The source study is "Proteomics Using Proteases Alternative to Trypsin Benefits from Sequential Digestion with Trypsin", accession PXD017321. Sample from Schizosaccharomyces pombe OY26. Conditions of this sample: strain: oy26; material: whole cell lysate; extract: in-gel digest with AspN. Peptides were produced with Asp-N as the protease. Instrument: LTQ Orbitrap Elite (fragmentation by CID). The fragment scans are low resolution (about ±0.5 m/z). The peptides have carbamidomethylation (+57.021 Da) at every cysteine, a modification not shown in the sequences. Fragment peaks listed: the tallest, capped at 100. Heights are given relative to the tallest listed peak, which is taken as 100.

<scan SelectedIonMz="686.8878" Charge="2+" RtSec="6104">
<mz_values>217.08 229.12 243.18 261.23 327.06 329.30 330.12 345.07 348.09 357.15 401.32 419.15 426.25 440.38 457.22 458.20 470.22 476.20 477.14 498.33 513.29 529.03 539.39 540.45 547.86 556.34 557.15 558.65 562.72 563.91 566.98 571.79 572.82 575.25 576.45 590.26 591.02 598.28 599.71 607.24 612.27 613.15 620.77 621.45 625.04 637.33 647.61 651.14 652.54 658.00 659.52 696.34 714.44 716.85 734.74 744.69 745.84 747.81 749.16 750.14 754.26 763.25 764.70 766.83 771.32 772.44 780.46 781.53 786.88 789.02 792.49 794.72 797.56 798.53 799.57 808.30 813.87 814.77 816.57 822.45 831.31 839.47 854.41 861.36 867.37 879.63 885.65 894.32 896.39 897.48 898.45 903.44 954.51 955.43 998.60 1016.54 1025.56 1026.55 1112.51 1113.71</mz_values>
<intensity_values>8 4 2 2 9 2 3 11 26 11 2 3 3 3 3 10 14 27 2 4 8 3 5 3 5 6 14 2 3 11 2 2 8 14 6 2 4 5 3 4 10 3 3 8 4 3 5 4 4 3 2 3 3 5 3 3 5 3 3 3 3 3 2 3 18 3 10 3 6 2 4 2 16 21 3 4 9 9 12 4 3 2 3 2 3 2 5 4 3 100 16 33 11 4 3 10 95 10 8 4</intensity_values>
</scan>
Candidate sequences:
  DLQISKLVGASEL (confidence 0.99)
Modifications: none; Bond coverage: 10 of 12; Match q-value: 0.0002; Protein: Carbamoyl phosphate synthase arginine-specific large chain, mitochondrial (arg4, O94313); Order taken from the database: D1-L2, K6-L7
Marked peaks: y(2) +EL = 261.23 | y(3) +S = 348.09 | y(4) +A = 419.15 | y(5) +G = 476.20 | y(6) +V = 575.25 | y(8) +KL = 816.57 | y(9) +S = 903.44 | y(10) +I = 1016.54 | y(11)++ +Q = 572.82 | b(2) +DL = 229.12 | b(3) +Q = 357.15 | b(4) +I = 470.22 | b(5) +S = 557.15 | b(7) +KL = 798.53 | b(8) +V = 897.48 | b(9) +G = 954.51 | b(10) +A = 1025.56 | b(11) +S = 1112.51 | b(12)++ +E = 621.45 | y(3)-H2O = 330.12 | y(5)-H2O = 458.20 | y(10)-H2O = 998.60 | y(11)-H2O++ = 563.91 | b(7)-H2O = 780.46 | y(5) M+1 = 477.14 | b(7)-H2O M+1 = 781.53 | b(7) M+1 = 799.57 | b(8) M+1 = 898.45 | b(9) M+1 = 955.43 | b(10) M+1 = 1026.55